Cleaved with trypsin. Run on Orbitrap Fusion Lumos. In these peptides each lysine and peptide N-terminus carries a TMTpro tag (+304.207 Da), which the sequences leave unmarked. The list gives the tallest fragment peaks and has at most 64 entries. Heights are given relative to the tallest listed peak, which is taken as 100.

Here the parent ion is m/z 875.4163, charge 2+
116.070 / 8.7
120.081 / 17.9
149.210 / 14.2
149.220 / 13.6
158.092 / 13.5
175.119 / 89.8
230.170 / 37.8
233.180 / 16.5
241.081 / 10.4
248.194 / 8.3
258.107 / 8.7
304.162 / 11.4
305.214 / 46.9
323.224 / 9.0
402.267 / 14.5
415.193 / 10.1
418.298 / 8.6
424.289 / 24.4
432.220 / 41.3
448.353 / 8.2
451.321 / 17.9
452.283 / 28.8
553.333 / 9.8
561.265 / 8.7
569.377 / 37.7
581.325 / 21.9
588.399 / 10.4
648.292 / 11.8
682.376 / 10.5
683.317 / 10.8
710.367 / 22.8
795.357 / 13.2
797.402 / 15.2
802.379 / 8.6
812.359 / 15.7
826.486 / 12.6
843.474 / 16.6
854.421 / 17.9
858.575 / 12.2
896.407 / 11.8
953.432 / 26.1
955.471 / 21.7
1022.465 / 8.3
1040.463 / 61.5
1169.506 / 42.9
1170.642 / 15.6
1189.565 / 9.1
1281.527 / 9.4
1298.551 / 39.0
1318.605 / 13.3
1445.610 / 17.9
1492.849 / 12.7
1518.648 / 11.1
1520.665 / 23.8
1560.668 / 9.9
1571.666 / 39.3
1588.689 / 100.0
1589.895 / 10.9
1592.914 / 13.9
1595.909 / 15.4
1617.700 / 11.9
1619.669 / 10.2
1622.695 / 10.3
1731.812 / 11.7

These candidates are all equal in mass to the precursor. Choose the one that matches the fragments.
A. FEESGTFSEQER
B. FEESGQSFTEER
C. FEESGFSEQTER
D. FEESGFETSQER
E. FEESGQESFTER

A = FEESGTFSEQER.

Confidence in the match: very high
Assignments:
mz,ion
175.119,y1
1040.463,y9
305.214,intact tag
1169.506,y10
432.220,y3
1298.551,y11
452.283,b1
953.432,y8
424.289,a1
710.367,b3
581.325,b2
955.471,b6
854.421,b5
120.081,immonium F
797.402,b4
158.092,y1-17
1318.605,b9
795.357,y6
896.407,y7
648.292,y5
304.162,y2
682.376,a3
415.193,y3-17
553.333,a2
1281.527,y11-17
1189.565,b8
258.107,internal-EQ
561.265,y4